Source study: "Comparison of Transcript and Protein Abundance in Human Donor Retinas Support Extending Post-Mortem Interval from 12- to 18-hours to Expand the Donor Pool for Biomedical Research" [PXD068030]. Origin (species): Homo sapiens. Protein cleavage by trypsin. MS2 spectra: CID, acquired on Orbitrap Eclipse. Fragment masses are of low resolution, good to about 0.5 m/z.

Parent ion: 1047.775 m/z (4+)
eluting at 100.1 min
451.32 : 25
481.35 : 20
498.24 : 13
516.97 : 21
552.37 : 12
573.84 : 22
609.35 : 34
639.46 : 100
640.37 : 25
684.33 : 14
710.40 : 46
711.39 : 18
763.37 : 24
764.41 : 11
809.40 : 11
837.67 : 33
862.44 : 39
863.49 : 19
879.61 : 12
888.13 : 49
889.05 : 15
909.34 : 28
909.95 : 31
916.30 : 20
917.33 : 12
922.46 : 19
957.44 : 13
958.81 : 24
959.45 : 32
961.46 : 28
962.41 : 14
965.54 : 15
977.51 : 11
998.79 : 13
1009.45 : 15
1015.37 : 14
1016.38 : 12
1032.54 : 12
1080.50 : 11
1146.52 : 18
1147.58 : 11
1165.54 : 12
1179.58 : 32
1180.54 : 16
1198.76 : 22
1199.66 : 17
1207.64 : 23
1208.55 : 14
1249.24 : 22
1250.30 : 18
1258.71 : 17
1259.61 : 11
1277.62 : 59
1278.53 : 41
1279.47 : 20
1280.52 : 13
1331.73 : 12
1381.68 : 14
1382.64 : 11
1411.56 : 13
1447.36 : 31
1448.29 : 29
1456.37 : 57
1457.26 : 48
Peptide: [+304.2071]-VTEEVVANMPEGLTPDLVQEAC[+47.9847]ESELNEVTGTK[+304.2071]
Confidence: 0.35
Other contenders: something unlisted (prob. 0.65)
Annotated peaks: 451.32 y1, 552.37 y2, 609.35 y3, 710.40 y4, 809.40 y5, 1165.54 y8, 1381.68 y10, 1207.64 y19^2, 1456.37 y24^2, 763.37 b4, 862.44 b5, 961.46 b6, 1032.54 b7, 1146.52 b8, 1277.62 b9, 639.46 b9^2, 888.13 b14^2, 1249.24 y20-18^2, 1447.36 y24-18^2 or b24^2, 711.39 y4+i, 764.41 b4+i, 863.49 b5+i, 962.41 b6+i, 1278.53 b9+i, 1382.64 y10+i